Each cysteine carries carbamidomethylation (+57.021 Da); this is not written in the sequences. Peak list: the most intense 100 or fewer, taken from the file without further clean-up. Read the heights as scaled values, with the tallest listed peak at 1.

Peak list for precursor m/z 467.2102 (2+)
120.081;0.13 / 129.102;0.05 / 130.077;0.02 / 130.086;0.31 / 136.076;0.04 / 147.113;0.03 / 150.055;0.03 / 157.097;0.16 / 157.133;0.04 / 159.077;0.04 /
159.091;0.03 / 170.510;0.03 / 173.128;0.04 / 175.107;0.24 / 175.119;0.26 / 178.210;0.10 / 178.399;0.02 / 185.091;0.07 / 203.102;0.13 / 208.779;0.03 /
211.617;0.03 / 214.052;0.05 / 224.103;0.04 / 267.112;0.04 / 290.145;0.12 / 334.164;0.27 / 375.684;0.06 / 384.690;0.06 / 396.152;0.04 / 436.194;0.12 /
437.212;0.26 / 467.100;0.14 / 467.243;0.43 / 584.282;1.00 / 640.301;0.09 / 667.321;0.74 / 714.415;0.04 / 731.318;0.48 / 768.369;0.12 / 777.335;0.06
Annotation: y1 = 175.119 | y2 = 290.145 | y3 = 437.212 | y4 = 584.282 | y5 = 731.318 | b2 = 203.102 | y5-CH4SO = 667.321 | y6-CH4SO = 768.369 | b2-H2O = 185.091 | a2 = 175.107 | imm F = 120.081
Candidate peptides: {"TTM[+15.9949]FFDR": 0.99}
Mods: oxidation on M3; Chemical formula: C41H60N10O13S; Error: -0.4 ppm; Explained intensity: 59%; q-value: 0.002; Neutral mass: 932.406 Da; Order not shown by the fragments: none

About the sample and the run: Species in the dataset: Spodoptera frugiperda and Trichoplusia ni. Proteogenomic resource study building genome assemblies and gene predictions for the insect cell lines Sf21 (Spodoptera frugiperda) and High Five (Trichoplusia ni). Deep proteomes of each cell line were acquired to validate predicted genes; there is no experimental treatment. Protein cleavage by trypsin. Note that fragments of known charge are reported as if singly charged.